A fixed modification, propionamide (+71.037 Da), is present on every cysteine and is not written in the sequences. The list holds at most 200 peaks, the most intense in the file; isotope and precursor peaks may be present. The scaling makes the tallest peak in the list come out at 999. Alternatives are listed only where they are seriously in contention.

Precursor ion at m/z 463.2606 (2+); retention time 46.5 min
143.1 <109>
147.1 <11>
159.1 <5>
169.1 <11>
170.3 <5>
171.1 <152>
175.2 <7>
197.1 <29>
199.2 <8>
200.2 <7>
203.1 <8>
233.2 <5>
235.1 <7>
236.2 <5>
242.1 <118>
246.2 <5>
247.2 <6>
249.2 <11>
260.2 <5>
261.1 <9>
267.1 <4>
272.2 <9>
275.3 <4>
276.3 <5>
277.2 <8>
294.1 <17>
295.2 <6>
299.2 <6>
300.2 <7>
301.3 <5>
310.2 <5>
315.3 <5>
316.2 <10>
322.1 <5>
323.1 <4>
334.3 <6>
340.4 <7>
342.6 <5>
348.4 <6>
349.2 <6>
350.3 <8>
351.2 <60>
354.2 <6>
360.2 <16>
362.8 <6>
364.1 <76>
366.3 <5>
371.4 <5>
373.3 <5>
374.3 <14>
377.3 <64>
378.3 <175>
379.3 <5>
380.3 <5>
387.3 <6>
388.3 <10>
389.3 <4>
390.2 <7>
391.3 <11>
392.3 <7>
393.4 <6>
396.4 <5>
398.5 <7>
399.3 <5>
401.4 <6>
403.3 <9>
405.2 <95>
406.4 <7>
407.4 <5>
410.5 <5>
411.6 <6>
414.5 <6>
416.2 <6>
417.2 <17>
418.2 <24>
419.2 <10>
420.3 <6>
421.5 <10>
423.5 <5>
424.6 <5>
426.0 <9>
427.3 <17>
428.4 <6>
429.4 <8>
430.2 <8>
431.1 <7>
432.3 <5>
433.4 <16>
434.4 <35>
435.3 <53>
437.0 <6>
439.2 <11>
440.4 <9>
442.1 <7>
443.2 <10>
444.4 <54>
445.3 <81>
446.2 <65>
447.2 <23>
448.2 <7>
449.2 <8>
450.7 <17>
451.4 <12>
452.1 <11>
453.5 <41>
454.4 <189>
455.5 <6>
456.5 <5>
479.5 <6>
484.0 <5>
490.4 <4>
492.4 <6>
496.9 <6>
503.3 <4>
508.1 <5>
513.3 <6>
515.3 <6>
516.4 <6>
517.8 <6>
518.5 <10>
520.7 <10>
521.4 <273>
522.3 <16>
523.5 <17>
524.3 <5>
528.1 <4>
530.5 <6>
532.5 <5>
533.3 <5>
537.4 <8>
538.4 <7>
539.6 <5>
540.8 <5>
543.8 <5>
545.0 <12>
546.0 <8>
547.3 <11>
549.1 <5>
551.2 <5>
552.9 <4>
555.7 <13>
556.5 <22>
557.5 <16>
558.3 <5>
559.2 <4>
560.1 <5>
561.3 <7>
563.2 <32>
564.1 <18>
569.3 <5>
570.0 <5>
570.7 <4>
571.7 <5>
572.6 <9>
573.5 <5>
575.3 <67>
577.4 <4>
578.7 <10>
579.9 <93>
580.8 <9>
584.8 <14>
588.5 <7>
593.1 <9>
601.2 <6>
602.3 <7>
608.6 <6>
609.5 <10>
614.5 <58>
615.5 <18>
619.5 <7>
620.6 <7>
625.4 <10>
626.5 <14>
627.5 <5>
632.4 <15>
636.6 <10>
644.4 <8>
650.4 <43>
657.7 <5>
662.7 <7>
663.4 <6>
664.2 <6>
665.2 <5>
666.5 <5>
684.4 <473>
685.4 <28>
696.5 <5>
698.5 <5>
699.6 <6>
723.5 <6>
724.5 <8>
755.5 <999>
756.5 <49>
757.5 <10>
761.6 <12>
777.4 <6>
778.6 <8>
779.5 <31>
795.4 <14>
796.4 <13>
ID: GLAYGLGFK (prob. 0.99)
PTMs: none; Bond coverage: 5 of 8; Neutral mass: 924.507 Da
What each peak is:
ion	m/z
y3	351.2
y5	521.4
y6	684.4
y7	755.5
y7 2+	378.3
b2	171.1
b3	242.1
b4	405.2
b6	575.3
b8	779.5
b5-H2O	444.4
a2	143.1
a4	377.3
parent-H2O 2+	454.4
b4 13C	406.4
y5 13C	522.3
y6 13C	685.4
y7 13C	756.5

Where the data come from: Recorded for this sample: run type: fraction series; organism: Methanosaeta and Candidatus Velamenicoccus archaeovorus (enrichment culture); material: cells; medium: methanogenic medium with limonene as carbon source; extract: 10 000 S pellet (10kS cells); fraction: gel slice 10. The peptides result from digestion with trypsin. Spectra were acquired by CID fragmentation; the instrument was LTQ Orbitrap Velos. Fragment m/z values are accurate only to about 0.5.